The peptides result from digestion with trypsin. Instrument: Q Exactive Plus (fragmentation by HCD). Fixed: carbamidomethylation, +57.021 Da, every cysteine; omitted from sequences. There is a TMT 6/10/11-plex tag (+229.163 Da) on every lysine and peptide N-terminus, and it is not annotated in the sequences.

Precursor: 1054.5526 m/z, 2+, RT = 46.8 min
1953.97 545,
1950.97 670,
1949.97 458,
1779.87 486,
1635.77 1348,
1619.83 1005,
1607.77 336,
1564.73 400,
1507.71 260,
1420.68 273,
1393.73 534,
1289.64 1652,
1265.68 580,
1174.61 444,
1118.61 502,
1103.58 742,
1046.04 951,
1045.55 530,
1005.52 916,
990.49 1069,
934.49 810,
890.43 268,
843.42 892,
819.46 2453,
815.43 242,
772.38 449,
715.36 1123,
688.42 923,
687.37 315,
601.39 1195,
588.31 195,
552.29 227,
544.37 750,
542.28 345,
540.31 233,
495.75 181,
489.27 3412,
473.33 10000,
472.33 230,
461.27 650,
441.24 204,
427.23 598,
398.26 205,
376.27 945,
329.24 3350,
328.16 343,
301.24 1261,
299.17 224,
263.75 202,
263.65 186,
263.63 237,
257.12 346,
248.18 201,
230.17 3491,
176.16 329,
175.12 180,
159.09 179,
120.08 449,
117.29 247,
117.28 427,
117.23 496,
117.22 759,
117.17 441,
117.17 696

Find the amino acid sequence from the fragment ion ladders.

The uncharged mass of the precursor at m/z 1054.5526 (2+) is 2107.091 Da.

Starting from water plus a proton (19.018), the y series reads from the C-terminus:
y1 376.27: +357.25 = K(+229.16)
y2 473.33: +97.06 = P
y3 544.37: +71.04 = A
y4 601.39: +57.02 = G
y5 688.42: +87.03 = S
y6 819.46: +131.04 = M
y7 934.49: +115.03 = D
y8 1005.52: +71.03 = A
y9 1118.61: +113.09 = L/I
y10 1265.68: +147.07 = F
y? 1393.73: +128.05 = perhaps Q, or A + G (order unknown)
y? 1619.83: +226.10 = perhaps E + P (order unknown)
y? 1779.87: +160.04 = C(+57.02)
From the last y ion to the whole peptide (MH+): 328.23 = V with the terminal +229.16

Start at 1.007 (a proton) and follow the b series from the N-terminus:
b1 329.24: +328.23 = V with the terminal +229.16
b2 489.27: +160.03 = C(+57.02)
b4 715.36: +226.09 = perhaps E + P (order unknown)
b5 772.38: +57.02 = G
b6 843.42: +71.04 = A
b7 990.49: +147.07 = F
b8 1103.58: +113.09 = L/I
b9 1174.61: +71.03 = A
b10 1289.64: +115.03 = D
b11 1420.68: +131.04 = M
b12 1507.71: +87.03 = S
b13 1564.73: +57.02 = G
b14 1635.77: +71.04 = A
Interval from the last b ion to the full peptide (MH+ less H2O): 454.32 = perhaps K(+229.16) + P (order unknown)

From these steps alone: VC[226.09 Da]GAFLADMSGAPK. Each L may be isoleucine.

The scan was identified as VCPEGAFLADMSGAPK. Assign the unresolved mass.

226.09 Da is PE, whose residues add up to 226.095.
Its calculated mass is 2107.085 Da, and the precursor gives 2107.091.

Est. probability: 99%
Peak annotations: 120.08 is immonium F, 230.17 is intact tag, 301.24 is a_1, 329.24 is b_1, 376.27 is y_1, 461.27 is a_2, 473.33 is y_2, 489.27 is b_2, 544.37 is y_3, 601.39 is y_4, 687.37 is a_4, 688.42 is y_5, 715.36 is b_4, 772.38 is b_5, 815.43 is a_6, 819.46 is y_6, 843.42 is b_6, 890.43 is y_15++, 934.49 is y_7, 990.49 is b_7, 1005.52 is y_8, 1045.55 is parent-H2O++, 1046.04 is parent-NH3++, 1103.58 is b_8, 1118.61 is y_9, 1174.61 is b_9, 1265.68 is y_10, 1289.64 is b_10, 1393.73 is y_12, 1420.68 is b_11, 1507.71 is b_12, 1564.73 is b_13, 1607.77 is a_14, 1619.83 is y_14, 1635.77 is b_14, 1779.87 is y_15